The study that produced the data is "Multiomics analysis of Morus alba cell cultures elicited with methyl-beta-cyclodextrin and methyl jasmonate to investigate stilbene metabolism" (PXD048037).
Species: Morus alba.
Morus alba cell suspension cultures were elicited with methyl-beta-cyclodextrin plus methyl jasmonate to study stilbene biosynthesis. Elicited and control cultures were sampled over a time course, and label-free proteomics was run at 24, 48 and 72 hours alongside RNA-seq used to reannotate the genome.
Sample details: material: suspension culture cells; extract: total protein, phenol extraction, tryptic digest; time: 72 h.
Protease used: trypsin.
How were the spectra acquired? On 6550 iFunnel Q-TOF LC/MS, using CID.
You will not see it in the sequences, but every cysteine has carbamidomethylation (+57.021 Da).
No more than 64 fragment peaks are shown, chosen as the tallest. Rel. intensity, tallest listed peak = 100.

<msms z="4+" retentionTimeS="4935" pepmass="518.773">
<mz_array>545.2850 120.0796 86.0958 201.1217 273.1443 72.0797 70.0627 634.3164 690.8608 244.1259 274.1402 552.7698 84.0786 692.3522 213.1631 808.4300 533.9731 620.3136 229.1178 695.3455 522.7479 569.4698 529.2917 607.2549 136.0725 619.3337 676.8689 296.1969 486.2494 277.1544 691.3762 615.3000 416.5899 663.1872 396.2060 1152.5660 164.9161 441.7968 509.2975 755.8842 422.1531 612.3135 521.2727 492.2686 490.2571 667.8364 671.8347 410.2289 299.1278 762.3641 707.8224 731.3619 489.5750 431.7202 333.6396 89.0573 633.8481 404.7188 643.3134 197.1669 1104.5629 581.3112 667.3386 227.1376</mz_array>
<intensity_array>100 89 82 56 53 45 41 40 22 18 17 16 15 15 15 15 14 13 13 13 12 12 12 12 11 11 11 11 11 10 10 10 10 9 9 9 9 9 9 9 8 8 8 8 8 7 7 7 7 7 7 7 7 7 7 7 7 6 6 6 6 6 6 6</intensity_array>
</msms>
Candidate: DLKEEFVKDYIFPCLR
Chance of being right: 99%
PTMs: only the fixed ones | Elemental formula: C96H146N22O27S | Matched intensity: 58% | Bond coverage: 8 of 15 | Source protein: argininosuccinate synthase (L484_002180, W9S1K2) | Residues: 588-603 | Observed mass: 2071.063 Da | Order not fixed by the main ion series: D1-L2, K3-E4, V7-D9, P13-R16
Peaks accounted for: y4 (545.29); y4++ (273.14); y5 (692.35); b2 (229.12); b4 (486.25); b5 (615.30); b6 (762.36); b9 (1104.56); b10++ (634.32); b11++ (690.86); b12-NH3++ (755.88); a2 (201.12); int(YI) (277.15); int(YIFP) (521.27); immonium P (70.06); immonium V (72.08); immonium L/I (86.10); immonium F (120.08)